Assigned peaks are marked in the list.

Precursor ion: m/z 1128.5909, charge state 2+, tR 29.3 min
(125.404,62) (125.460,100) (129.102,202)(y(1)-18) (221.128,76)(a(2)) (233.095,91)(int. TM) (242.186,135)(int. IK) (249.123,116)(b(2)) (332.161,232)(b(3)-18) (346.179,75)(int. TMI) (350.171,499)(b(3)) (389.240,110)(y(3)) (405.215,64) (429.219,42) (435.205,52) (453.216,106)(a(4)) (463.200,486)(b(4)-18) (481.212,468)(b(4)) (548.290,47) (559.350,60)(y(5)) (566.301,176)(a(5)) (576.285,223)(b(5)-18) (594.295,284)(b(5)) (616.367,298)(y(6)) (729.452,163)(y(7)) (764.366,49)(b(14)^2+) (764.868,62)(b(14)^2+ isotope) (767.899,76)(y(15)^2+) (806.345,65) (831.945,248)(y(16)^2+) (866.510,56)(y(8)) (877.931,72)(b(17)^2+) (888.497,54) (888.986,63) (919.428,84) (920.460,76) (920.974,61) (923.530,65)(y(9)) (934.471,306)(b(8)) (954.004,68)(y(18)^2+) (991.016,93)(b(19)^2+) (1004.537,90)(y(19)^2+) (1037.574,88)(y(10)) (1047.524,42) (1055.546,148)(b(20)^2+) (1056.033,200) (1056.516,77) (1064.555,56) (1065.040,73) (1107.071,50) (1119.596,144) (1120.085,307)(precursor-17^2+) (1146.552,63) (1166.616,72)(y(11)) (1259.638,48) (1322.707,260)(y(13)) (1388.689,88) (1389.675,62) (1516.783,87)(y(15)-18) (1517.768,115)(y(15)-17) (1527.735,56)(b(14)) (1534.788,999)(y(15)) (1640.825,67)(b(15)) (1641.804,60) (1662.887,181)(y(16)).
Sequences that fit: {"TFTMIKPDGVENGHIGGILEK": 0.99}
Modifications: none
Bond coverage: 17 of 20
Order not fixed by the main ion series: T1-F2, P7-D8, G9-V10

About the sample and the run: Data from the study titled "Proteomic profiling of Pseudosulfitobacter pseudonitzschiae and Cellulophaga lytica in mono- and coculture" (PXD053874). Species in the dataset: Cellulophaga lytica and Pseudosulfitobacter pseudonitzschiae. The study examines how coculture on agar affects the proteomes of the marine bacteria Pseudosulfitobacter pseudonitzschiae SW and Cellulophaga lytica PlyA2, which interact through microbial hitchhiking. Monocultures of each strain and cocultures were grown on rich marine agar, with four biological replicate plates per condition, and analysed by label-free shotgun proteomics. Experimental condition: material: cells from agar colonies; medium: RMAR agar (1.2% agar). The protease used was trypsin. The peptide ions were fragmented by HCD; the mass spectrometer was Orbitrap Exploris 480.